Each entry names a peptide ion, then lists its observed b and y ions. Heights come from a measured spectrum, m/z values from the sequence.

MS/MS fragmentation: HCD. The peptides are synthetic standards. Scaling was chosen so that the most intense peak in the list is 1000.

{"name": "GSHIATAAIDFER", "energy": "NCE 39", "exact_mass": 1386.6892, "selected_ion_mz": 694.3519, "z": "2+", "ions": [[145.0608, 3, "b2"], [175.1190, 275, "y1"], [282.1197, 1000, "b3"], [395.2037, 126, "b4"], [451.2299, 437, "y3"], [466.2408, 44, "b5"], [497.2536, 2, "y9(2+)"], [566.2569, 50, "y4"], [567.2885, 13, "b6"], [622.3251, 4, "y11(2+)"], [638.3256, 11, "b7"], [679.3409, 30, "y5"], [709.3628, 9, "b8"], [750.3781, 68, "y6"], [821.4152, 94, "y7"], [922.4629, 171, "y8"], [993.5000, 441, "y9"], [1106.5841, 174, "y10"], [1243.6429, 2, "y11"]]}

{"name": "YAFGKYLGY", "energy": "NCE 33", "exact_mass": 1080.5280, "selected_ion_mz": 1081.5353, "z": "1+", "ions": [[235.1077, 455, "b2"], [382.1761, 230, "b3"], [439.1976, 231, "b4"], [515.2500, 30, "y4"], [567.2925, 388, "b5"], [643.3450, 165, "y5"], [700.3665, 173, "y6"], [730.3559, 1000, "b6"], [843.4399, 494, "b7"], [847.4349, 128, "y7"], [900.4614, 124, "b8"], [918.4720, 56, "y8"]]}

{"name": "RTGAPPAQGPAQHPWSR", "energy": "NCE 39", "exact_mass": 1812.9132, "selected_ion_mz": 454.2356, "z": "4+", "ions": [[158.0924, 24, "b3(2+)"], [175.1190, 173, "y1"], [242.1373, 102, "b5(2+)"], [262.1510, 43, "y2"], [273.1452, 26, "y4(2+)"], [290.6637, 19, "b6(2+)"], [315.1775, 52, "b3"], [326.1823, 13, "b7(2+)"], [341.6746, 24, "y5(2+)"], [386.2146, 1000, "b4"], [441.2225, 24, "y7(2+)"], [444.5583, 10, "y12(3+)"], [448.2303, 71, "y3"], [467.2487, 6, "b10(2+)"], [476.9092, 70, "y13(3+)"], [483.2674, 72, "b5"], [489.7488, 45, "y8(2+)"], [518.2596, 52, "y9(2+)"], [518.2638, 52, "b15(3+)"], [545.2831, 432, "y4"], [553.2780, 11, "y16(3+)"], [580.3202, 10, "b6"], [651.3573, 81, "b7"], [666.3338, 50, "y12(2+)"], [682.3420, 173, "y5"], [714.8602, 20, "y13(2+)"], [810.4006, 54, "y6"], [829.4133, 12, "y16(2+)"], [836.4373, 7, "b9"], [881.4377, 51, "y7"], [978.4904, 36, "y8"], [1035.5118, 47, "y9"]]}

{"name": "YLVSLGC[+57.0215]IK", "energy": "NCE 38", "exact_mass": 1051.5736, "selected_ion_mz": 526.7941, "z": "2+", "ions": [[147.1128, 1000, "y1"], [260.1969, 306, "y2"], [277.1547, 604, "b2"], [420.2275, 168, "y3"], [477.2490, 535, "y4"], [590.3331, 245, "y5"], [677.3651, 861, "y6"], [776.4335, 877, "y7"], [889.5176, 231, "y8"]]}

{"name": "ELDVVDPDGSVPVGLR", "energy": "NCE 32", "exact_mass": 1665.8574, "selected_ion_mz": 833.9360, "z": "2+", "ions": [[175.1190, 31, "y1"], [243.1339, 44, "b2"], [288.2030, 5, "y2"], [345.2245, 38, "y3"], [358.1609, 307, "b3"], [444.2929, 5, "y4"], [457.2293, 160, "b4"], [498.7773, 56, "y10(2+)"], [541.3456, 228, "y5"], [556.2908, 44, "y11(2+)"], [556.2977, 44, "b5"], [640.4141, 34, "y6"], [671.3246, 22, "b6"], [727.4461, 19, "y7"], [784.4676, 239, "y8"], [899.4945, 44, "y9"], [940.4258, 2, "b9"], [996.5472, 1000, "y10"], [1027.4579, 3, "b10"], [1111.5742, 389, "y11"], [1126.5262, 3, "b11"], [1210.6426, 206, "y12"], [1309.7111, 28, "y13"], [1424.7380, 26, "y14"]]}

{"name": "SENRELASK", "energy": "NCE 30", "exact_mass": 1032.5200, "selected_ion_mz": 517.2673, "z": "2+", "ions": [[147.1128, 556, "y1"], [217.0819, 123, "b2"], [234.1448, 665, "y2"], [305.1819, 203, "y3"], [308.6379, 29, "b5(2+)"], [409.2299, 536, "y7(2+)"], [418.2660, 89, "y4"], [444.2145, 29, "b8(2+)"], [473.7513, 35, "y8(2+)"], [487.2259, 32, "b4"], [547.3086, 29, "y5"], [616.2686, 197, "b5"], [729.3526, 339, "b6"], [800.3897, 1000, "b7"], [817.4526, 116, "y7"], [887.4218, 570, "b8"]]}

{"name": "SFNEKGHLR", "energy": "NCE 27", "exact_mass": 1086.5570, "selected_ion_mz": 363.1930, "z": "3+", "ions": [[175.1190, 240, "y1"], [213.1346, 47, "y3(2+)"], [235.1077, 148, "b2"], [241.6453, 34, "y4(2+)"], [288.2030, 235, "y2"], [305.6928, 218, "y5(2+)"], [349.1506, 9, "b3"], [370.2141, 174, "y6(2+)"], [425.2619, 143, "y3"], [427.2356, 1000, "y7(2+)"], [482.2834, 740, "y4"], [500.7698, 447, "y8(2+)"], [610.3784, 369, "y5"], [739.4210, 97, "y6"]]}

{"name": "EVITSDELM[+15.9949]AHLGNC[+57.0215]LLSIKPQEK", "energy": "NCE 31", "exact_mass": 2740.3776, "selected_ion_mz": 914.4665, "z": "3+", "ions": [[147.1128, 78, "y1"], [229.1183, 674, "b2"], [276.1554, 74, "y2"], [342.2024, 109, "b3"], [404.2140, 36, "y3"], [443.2500, 26, "b4"], [501.2667, 1000, "y4"], [629.3617, 280, "y5"], [742.4457, 66, "y6"], [818.9456, 89, "y14(2+)"], [829.4778, 209, "y7"], [854.4642, 51, "y15(2+)"], [927.9819, 71, "y16(2+)"], [942.5618, 124, "y8"], [984.5239, 64, "y17(2+)"], [1049.0452, 43, "y18(2+)"], [1106.5587, 91, "y19(2+)"], [1150.0747, 170, "y20(2+)"], [1169.5927, 143, "b21(2+)"], [1200.5985, 166, "y21(2+)"], [1215.6765, 32, "y10"], [1242.5671, 30, "b11"], [1257.1405, 92, "y22(2+)"], [1386.7410, 132, "y12"], [1499.8251, 59, "y13"], [1636.8839, 31, "y14"], [1707.9210, 25, "y15"], [1799.8302, 26, "b16"]]}

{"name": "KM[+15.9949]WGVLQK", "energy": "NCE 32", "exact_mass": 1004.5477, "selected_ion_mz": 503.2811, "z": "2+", "ions": [[147.1128, 718, "y1"], [275.1714, 367, "y2"], [276.1376, 227, "b2"], [309.6570, 19, "b5(2+)"], [366.1991, 33, "b6(2+)"], [388.2554, 429, "y3"], [430.2284, 12, "b7(2+)"], [439.2336, 56, "y7(2+)"], [462.2169, 147, "b3"], [487.3239, 75, "y4"], [519.2384, 65, "b4"], [544.3453, 395, "y5"], [618.3068, 578, "b5"], [730.4246, 1000, "y6"], [731.3909, 631, "b6"], [859.4495, 134, "b7"], [877.4600, 487, "y7"]]}

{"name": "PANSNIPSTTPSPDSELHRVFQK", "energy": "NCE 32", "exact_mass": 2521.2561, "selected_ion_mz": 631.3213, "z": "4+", "ions": [[147.1128, 243, "y1"], [169.0972, 270, "b2"], [275.1714, 110, "y2"], [283.1401, 273, "b3"], [339.2083, 27, "y5(2+)"], [370.1721, 160, "b4"], [422.2398, 136, "y3"], [452.5737, 85, "y11(3+)"], [464.2798, 47, "y7(2+)"], [484.2150, 700, "b5"], [513.9353, 119, "y13(3+)"], [521.3082, 67, "y4"], [572.3171, 230, "y9(2+)"], [597.2991, 812, "b6"], [629.8306, 106, "y10(2+)"], [642.6620, 36, "y17(3+)"], [677.4093, 126, "y5"], [678.3569, 1000, "y11(2+)"], [680.3568, 31, "y18(3+)"], [694.3519, 82, "b7"], [721.8730, 375, "y12(2+)"], [747.3817, 40, "y20(3+)"], [770.3994, 962, "y13(2+)"], [781.3839, 65, "b8"], [814.4683, 201, "y6"], [820.9232, 111, "y14(2+)"], [871.4470, 93, "y15(2+)"], [882.4316, 61, "b9"], [914.9630, 97, "y16(2+)"], [927.5523, 75, "y7"], [963.4894, 159, "y17(2+)"], [1143.6270, 115, "y9"], [1258.6538, 44, "y10"]]}

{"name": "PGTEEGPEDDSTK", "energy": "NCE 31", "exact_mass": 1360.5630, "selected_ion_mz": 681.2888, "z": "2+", "ions": [[147.1128, 197, "y1"], [155.0815, 353, "b2"], [248.1605, 139, "y2"], [256.1292, 341, "b3"], [335.1925, 293, "y3"], [385.1718, 372, "b4"], [450.2195, 317, "y4"], [514.2144, 379, "b5"], [565.2464, 175, "y5"], [571.2358, 95, "b6"], [604.2517, 60, "y11(2+)"], [694.2890, 27, "y6"], [791.3417, 423, "y7"], [797.3312, 54, "b8"], [848.3632, 1000, "y8"], [912.3582, 127, "b9"], [977.4058, 513, "y9"], [1027.3851, 141, "b10"], [1106.4484, 232, "y10"], [1207.4961, 227, "y11"], [1264.5176, 393, "y12"]]}